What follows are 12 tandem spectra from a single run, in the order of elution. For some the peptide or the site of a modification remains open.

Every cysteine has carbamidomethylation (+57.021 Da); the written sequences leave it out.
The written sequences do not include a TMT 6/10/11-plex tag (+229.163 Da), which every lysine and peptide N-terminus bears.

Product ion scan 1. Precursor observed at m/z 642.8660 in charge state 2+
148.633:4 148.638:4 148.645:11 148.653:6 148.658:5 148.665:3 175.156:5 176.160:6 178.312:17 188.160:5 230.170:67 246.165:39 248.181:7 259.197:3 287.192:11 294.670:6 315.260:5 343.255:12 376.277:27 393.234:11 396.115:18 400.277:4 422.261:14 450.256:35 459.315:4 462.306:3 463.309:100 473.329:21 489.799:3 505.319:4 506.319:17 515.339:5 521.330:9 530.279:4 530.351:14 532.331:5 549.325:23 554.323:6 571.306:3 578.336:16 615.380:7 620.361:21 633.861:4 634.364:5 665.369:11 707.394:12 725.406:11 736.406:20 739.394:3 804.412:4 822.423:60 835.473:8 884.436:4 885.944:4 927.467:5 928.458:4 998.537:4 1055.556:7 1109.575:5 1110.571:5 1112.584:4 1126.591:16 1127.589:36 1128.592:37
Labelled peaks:
- y1, 376.28
- y2, 463.31
- y3, 578.34
- y4, 665.37
- y5, 736.41
- y6, 835.47
- y7, 998.54
- b1, 287.19
- b2, 450.26
- b3, 549.33
- b4, 620.36
- b5, 707.39
- b6, 822.42
- b6-H2O, 804.41
- a1, 259.20
- a2, 422.26
- a3, 521.33
- p-H2O^2+, 633.86
- whole tag, 230.17
- p-H2O^2+ isotope, 634.36
Matches:
  GYVASN(+0.98)SK (0.99)
Matched intensity: 53%

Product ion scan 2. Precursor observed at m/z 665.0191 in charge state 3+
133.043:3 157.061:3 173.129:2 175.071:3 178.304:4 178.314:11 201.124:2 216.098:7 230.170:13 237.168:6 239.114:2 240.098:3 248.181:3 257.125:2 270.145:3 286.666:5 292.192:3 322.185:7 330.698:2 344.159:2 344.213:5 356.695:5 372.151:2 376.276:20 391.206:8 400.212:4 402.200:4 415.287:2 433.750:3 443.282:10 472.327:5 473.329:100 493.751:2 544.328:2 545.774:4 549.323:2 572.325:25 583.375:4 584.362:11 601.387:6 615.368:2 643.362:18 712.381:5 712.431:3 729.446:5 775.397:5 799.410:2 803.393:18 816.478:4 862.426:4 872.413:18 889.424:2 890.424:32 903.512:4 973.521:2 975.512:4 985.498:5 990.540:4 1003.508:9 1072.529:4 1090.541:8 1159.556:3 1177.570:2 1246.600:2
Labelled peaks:
- y1, 376.28
- y2, 473.33
- y2^2+, 237.17
- y3, 601.39
- y4, 729.45
- y5, 816.48
- y6, 903.51
- y7, 990.54
- b1, 344.21
- b2, 443.28
- b3, 572.33
- b4, 643.36
- b5, 803.39
- b6, 890.42
- b7, 1003.51
- b8, 1090.54
- b9, 1177.57
- y3-H2O, 583.38
- y3-NH3, 584.36
- y7-NH3, 973.52
- b6-H2O, 872.41
- b7-H2O, 985.50
- b8-H2O, 1072.53
- b9-H2O, 1159.56
- b10-H2O, 1246.60
- a2, 415.29
- a3, 544.33
- a4, 615.37
- a5, 775.40
- a6, 862.43
- a7, 975.51
- int(SS-H2O), 157.06
- int(SL-CO), 173.13
- int(SS), 175.07
- int(SL), 201.12
- int(SQ), 216.10
- int(QQ), 257.13
- int(SQQ), 344.16
- C(cam) immonium, 133.04
- whole tag, 230.17
Matches:
  NVEACSLSSSQQPK (0.99)
Matched intensity: 80%

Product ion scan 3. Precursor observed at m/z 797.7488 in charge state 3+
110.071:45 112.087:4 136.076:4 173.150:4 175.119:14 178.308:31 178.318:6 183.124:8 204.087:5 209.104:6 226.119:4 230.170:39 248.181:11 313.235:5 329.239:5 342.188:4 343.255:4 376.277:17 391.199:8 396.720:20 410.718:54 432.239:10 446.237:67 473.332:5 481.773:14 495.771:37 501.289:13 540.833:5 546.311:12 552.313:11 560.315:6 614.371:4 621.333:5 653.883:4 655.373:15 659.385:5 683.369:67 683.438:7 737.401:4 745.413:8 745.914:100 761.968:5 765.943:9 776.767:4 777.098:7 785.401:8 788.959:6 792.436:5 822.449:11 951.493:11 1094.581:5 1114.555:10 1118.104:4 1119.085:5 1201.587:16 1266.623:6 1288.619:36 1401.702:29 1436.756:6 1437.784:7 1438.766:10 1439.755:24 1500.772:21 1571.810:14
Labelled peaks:
- y1, 175.12
- y5, 560.32
- y6, 659.39
- y7, 822.45
- y8, 951.49
- y9, 1114.56
- y10, 1201.59
- y11, 1288.62
- y12, 1401.70
- y13, 1500.77
- y14, 1571.81
- b4, 546.31
- b5, 683.37
- b5^2+, 342.19
- b6^2+, 410.72
- b7^2+, 446.24
- b8^2+, 495.77
- b9^2+, 552.31
- b13^2+, 785.40
- a5, 655.37
- int(HA), 209.10
- H immonium, 110.07
- R-NH3 immonium, 112.09
- Y immonium, 136.08
- whole tag, 230.17
Matches:
  GTGTHHAVLSSYEYVSQGLR (0.99)
Matched intensity: 57%

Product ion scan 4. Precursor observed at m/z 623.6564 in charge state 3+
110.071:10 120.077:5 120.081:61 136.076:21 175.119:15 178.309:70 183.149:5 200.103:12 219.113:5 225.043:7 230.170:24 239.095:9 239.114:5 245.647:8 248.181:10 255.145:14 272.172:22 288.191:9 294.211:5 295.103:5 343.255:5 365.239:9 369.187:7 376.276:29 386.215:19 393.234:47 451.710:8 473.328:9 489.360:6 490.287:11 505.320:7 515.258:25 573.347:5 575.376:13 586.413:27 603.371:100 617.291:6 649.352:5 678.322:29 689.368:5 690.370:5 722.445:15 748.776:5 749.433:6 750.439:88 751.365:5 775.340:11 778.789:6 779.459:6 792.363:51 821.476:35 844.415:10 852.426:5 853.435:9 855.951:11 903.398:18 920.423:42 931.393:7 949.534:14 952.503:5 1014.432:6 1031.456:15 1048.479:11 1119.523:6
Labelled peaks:
- y1, 175.12
- y2, 272.17
- y3, 386.22
- y4, 515.26
- y5, 678.32
- y6, 792.36
- y7, 920.42
- y8, 1048.48
- y9, 1119.52
- b1, 393.23
- b2, 490.29
- b3, 603.37
- b4, 750.44
- b5, 821.48
- b6, 949.53
- y2-NH3, 255.15
- y3-NH3, 369.19
- y6-NH3, 775.34
- y7-NH3, 903.40
- y7-H2O^2+, 451.71
- y8-NH3, 1031.46
- a1, 365.24
- a3, 575.38
- a4, 722.45
- int(AQ), 200.10
- int(FA), 219.11
- F immonium, 120.08
- Y immonium, 136.08
- whole tag, 230.17
Matches:
  YPIFAQQNYENPR (0.99)
Matched intensity: 69%; Protein: Cytochrome f (petA, P56771)

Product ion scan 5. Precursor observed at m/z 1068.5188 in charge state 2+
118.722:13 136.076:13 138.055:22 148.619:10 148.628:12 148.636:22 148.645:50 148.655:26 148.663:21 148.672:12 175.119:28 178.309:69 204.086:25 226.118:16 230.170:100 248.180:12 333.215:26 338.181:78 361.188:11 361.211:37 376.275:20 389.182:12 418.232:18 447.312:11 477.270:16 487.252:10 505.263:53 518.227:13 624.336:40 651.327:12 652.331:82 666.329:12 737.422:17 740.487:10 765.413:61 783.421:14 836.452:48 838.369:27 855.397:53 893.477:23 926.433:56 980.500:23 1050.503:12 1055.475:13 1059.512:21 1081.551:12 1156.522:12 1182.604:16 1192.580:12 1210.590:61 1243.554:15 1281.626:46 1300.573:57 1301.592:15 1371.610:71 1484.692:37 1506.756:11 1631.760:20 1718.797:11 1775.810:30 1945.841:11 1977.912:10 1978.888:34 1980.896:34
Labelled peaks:
- y1, 175.12
- y2, 338.18
- y7, 855.40
- y8, 926.43
- y9, 1055.48
- y10, 1156.52
- y11, 1243.55
- y12, 1300.57
- y13, 1371.61
- y14, 1484.69
- y15, 1631.76
- y16, 1718.80
- y17, 1775.81
- b1, 361.21
- b2, 418.23
- b3, 505.26
- b4, 652.33
- b5, 765.41
- b6, 836.45
- b7, 893.48
- b8, 980.50
- b9, 1081.55
- b10, 1210.59
- b11, 1281.63
- b14, 1506.76
- y7-NH3, 838.37
- b3-H2O, 487.25
- b10-H2O, 1192.58
- a1, 333.22
- a3, 477.27
- a4, 624.34
- a5, 737.42
- a10, 1182.60
- p-H2O^2+, 1059.51
- int(APG), 226.12
- int(PGAY), 389.18
- Y immonium, 136.08
- whole tag, 230.17
Matches:
  MGSFLAGSTEAPGAYEYR (0.99)
Matched intensity: 71%

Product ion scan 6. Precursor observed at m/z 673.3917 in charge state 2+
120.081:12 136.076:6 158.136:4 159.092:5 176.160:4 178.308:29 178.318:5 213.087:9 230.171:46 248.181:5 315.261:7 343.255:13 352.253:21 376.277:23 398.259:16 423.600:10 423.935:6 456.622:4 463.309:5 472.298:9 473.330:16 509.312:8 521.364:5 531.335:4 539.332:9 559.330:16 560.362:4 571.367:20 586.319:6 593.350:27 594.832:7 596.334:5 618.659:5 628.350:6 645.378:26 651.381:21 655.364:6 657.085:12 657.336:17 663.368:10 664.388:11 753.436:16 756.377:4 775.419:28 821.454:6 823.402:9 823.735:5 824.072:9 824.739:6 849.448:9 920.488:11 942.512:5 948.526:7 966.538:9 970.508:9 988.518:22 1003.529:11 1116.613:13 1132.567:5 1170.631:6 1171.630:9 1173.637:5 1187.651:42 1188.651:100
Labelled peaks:
- y1, 376.28
- y3, 628.35
- y4, 775.42
- y6, 1003.53
- b1, 343.26
- b3, 571.37
- b6, 970.51
- a1, 315.26
- a6, 942.51
- p-H2O^2+, 664.39
- F immonium, 120.08
- whole tag, 230.17
Matches:
  LLDFTEK + a sodium ion in place of a proton (+21.982 Da) (site open) (0.90)

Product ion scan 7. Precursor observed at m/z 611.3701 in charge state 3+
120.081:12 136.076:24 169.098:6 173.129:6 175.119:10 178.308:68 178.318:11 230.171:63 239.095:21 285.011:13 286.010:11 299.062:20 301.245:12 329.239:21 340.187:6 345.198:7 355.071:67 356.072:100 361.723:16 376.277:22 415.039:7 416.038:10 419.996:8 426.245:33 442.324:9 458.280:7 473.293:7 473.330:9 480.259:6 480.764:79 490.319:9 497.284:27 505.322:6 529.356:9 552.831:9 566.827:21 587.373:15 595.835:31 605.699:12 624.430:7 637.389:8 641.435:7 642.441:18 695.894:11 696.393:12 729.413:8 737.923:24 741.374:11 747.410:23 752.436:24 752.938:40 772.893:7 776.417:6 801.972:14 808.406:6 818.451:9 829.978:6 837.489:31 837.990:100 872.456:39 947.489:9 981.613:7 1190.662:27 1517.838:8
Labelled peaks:
- y1, 376.28
- y2, 490.32
- y3, 587.37
- y5^2+, 426.25
- y8, 1190.66
- y8^2+, 595.84
- y10^2+, 695.89
- y11^2+, 752.44
- b1, 329.24
- b2, 442.32
- b3, 529.36
- b4, 642.44
- b7, 981.61
- y2-NH3, 473.29
- b4-H2O, 624.43
- a1, 301.25
- p-NH3^3+, 605.70
- int(PLE), 340.19
- whole tag, 230.17
- y10^2+ isotope, 696.39
- y11^2+ isotope, 752.94
Matches:
  VISIPLEELPNK and a sodium ion in place of a proton (+21.982 Da), position not fixed by the fragments (0.90)

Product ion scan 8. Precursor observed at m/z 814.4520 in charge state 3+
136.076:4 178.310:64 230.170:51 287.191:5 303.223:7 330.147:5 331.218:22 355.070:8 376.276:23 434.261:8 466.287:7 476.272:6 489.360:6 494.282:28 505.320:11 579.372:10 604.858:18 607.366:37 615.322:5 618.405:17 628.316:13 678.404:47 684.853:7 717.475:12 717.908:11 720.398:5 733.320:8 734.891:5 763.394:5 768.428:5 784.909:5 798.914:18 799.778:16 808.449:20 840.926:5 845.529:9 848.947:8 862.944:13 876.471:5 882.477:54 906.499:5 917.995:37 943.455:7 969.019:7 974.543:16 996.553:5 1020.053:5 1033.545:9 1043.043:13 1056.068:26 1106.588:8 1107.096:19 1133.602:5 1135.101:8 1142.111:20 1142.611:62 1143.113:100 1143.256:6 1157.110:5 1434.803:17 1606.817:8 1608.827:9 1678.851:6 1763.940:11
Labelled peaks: no assignments
Matches: no peptide assigned

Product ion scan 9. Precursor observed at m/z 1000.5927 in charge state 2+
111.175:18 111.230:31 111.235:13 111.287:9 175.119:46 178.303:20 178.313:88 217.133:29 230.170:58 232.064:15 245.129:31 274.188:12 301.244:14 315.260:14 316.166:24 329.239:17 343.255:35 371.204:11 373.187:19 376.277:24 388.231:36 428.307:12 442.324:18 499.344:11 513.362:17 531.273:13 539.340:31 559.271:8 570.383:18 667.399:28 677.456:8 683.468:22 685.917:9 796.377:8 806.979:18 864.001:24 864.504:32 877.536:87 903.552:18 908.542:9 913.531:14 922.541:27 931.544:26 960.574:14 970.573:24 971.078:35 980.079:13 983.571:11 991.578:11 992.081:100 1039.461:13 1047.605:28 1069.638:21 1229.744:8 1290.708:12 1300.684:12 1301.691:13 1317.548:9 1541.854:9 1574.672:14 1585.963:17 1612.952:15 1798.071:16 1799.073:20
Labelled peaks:
- y1, 175.12
- y2, 274.19
- y3, 388.23
- y10, 1069.64
- b1, 343.26
- b2, 442.32
- b3, 513.36
- b4, 570.38
- b5, 683.47
- b7, 931.54
- b14, 1612.95
- y3-NH3, 371.20
- y12-NH3, 1300.68
- b7-H2O, 913.53
- a1, 315.26
- a7, 903.55
- p-H2O^2+, 991.58
- p-NH3^2+, 992.08
- whole tag, 230.17
- y12-NH3 isotope, 1301.69
Matches:
  LVAGLPEGGVLLLENVR with a sodium ion in place of a proton (+21.982 Da); the site is not settled (0.90)

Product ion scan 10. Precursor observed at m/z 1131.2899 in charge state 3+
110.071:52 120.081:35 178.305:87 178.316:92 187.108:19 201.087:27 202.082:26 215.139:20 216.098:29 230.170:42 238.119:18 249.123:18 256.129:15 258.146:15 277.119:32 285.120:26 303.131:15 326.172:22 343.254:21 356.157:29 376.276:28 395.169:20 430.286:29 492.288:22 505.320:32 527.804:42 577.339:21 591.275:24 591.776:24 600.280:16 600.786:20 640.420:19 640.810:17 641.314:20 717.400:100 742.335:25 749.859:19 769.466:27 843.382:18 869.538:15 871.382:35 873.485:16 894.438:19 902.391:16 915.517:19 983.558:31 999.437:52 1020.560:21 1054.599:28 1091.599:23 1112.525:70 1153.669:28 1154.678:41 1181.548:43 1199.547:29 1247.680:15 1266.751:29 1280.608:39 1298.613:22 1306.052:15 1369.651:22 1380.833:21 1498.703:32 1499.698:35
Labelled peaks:
- y1, 376.28
- y2, 505.32
- y4, 717.40
- y6, 873.49
- y7, 1020.56
- y8, 1091.60
- y10, 1247.68
- b1, 343.25
- b2, 430.29
- b4, 640.42
- b5, 769.47
- b7, 983.56
- b8, 1054.60
- b9, 1153.67
- b10, 1266.75
- b15^2+, 915.52
- H immonium, 110.07
- F immonium, 120.08
- whole tag, 230.17
- b9 isotope, 1154.68
Matches:
  ISPIEVDAVLLTHPDVSQGVAFGVPDEK as its M+1 isotope (0.85)
  ISPIEVDAVLLTHPDVSQ(+0.98)GVAFGVPDEK (0.10)
Deamidation and a 13C precursor both add about 1 Da.
Matched intensity: 34%

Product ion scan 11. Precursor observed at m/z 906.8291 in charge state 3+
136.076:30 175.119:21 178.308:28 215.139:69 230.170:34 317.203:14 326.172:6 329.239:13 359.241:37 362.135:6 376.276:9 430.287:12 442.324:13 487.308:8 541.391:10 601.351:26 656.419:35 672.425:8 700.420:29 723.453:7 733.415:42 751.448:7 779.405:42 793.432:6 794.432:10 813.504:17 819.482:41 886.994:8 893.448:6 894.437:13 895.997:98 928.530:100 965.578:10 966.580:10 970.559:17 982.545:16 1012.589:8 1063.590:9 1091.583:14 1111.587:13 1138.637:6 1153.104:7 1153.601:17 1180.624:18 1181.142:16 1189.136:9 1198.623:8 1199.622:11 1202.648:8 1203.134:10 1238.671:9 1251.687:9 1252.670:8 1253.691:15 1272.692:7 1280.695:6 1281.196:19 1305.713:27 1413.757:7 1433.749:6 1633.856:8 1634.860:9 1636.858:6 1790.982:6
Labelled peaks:
- y2, 215.14
- y9, 965.58
- y13, 1305.71
- b1, 329.24
- b2, 442.32
- b3, 541.39
- b4, 656.42
- b5, 819.48
- b6, 982.55
- b7, 1111.59
- b8, 1198.62
- b19^2+, 1153.10
- int(PEV), 326.17
- Y immonium, 136.08
- whole tag, 230.17
- y9 isotope, 966.58
- b19^2+ isotope, 1153.60
- b8 isotope, 1199.62
Matches:
  VLVDYYESLTPAGN(+0.98)GRLPEVVPV as its M+1 isotope (0.90)
Matched intensity: 32%; Protein: ATP sulfurylase 1, chloroplastic (APS1, Q9LIK9)

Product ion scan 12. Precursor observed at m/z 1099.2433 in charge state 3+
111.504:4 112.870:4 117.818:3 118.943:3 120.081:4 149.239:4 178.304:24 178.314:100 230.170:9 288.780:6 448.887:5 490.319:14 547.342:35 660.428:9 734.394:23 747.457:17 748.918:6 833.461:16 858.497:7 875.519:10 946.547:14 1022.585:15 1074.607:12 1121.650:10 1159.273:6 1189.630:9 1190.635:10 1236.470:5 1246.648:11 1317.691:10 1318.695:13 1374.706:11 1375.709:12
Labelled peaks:
- y4, 547.34
- y5, 660.43
- y6, 747.46
- y7, 875.52
- y8, 1022.59
- y9, 1121.65
- b2, 490.32
- b4, 734.39
- b5, 833.46
- b6, 946.55
- b7, 1074.61
- b8, 1189.63
- b9, 1246.65
- b10, 1317.69
- b11, 1374.71
- y7-NH3, 858.50
- F immonium, 120.08
- whole tag, 230.17
- b8 isotope, 1190.64
- b10 isotope, 1318.70
- b11 isotope, 1375.71
Matches:
  LFEDVLQN(+0.98)GAGPANGATASEVFQSLGGGK as its M+2 isotope (0.90)
Matched intensity: 61%

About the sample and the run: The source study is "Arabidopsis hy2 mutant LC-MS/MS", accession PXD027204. Species of origin: Arabidopsis thaliana. Sample conditions: strain: Col-4; material: seedlings; genotype: wild type; medium: half-strength Murashige and Skoog, 1% sucrose, agar; fraction: 5. The proteins underwent trypsin digestion. Peptides were fragmented with HCD and the spectra were recorded on Orbitrap Fusion Lumos.